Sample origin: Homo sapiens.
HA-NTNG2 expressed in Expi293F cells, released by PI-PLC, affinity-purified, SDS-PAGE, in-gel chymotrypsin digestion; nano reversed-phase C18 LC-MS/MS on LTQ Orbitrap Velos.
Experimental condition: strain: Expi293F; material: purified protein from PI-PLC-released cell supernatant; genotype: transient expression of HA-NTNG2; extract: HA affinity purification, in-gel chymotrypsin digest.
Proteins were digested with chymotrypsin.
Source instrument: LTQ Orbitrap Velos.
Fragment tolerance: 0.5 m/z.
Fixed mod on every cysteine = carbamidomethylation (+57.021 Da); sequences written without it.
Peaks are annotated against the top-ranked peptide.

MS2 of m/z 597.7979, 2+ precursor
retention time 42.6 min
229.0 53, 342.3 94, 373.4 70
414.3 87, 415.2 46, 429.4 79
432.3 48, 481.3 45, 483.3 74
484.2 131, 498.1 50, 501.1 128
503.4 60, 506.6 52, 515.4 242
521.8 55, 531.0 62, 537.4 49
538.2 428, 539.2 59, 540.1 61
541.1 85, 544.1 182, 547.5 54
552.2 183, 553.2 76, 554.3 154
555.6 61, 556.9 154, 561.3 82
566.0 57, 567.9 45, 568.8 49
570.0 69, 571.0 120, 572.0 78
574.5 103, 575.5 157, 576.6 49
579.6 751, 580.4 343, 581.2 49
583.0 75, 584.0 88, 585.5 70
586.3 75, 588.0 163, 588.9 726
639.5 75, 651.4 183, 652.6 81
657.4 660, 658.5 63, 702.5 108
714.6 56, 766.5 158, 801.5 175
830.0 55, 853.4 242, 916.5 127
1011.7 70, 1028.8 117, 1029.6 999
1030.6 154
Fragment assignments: 481.3 y4, 538.2 y5, 651.4 y6, 766.5 y7, 853.4 y8, 342.3 b3, 429.4 b4, 657.4 b6, 714.6 b7, 801.5 b8, 916.5 b9, 1029.6 b10, 639.5 b6-H2O, 588.9 parent-H2O(2+), 539.2 y5 M+1, 652.6 y6 M+1, 658.5 b6 M+1, 1030.6 b10 M+1
Interpretation: DLLSDLGSDIF [99%]
Mods: none; Molecular formula: C53H83N11O20; Monoisotopic mass: 1193.5816 Da; Matched intensity: 47%; Source protein: Arf-GAP domain and FG repeat-containing protein 1 (AGFG1, P52594); Residues: 198-208; Order not shown by the fragments: D1-L3